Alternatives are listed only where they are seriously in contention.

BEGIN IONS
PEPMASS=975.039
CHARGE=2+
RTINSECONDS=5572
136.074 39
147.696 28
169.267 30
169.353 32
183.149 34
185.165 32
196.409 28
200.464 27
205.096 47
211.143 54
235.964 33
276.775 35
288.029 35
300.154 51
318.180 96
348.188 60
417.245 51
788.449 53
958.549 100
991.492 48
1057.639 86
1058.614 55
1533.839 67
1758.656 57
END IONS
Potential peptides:
1. FGLVFDNVVGIVEVINSK (90%)
PTMs: none; Formula: C91H145N21O26; Share of listed intensity explained: 42%; Bonds covered: 7 of 17; Measured neutral mass: 1948.063 Da; Order not fixed by the main ion series: F1-G2, F5-V8, G10-I11, V12-I15, N16-K18
Fragment matches:
205.096,b2
318.180,b3
348.188,y3
417.245,b4
788.449,y7
958.549,y9
1057.639,y10

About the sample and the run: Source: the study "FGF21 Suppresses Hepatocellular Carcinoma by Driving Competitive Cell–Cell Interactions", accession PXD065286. The material is from Canis lupus familiaris. Sample conditions: strain: MDCK; material: cells; genotype: FLAG-tagged ASK1 stable expression with tetracycline-inducible Scrib shRNA; extract: biotin switch, anti-FLAG immunoprecipitation of ASK1, trypsin digest. The digestion used trypsin. The instrument used was Q Exactive.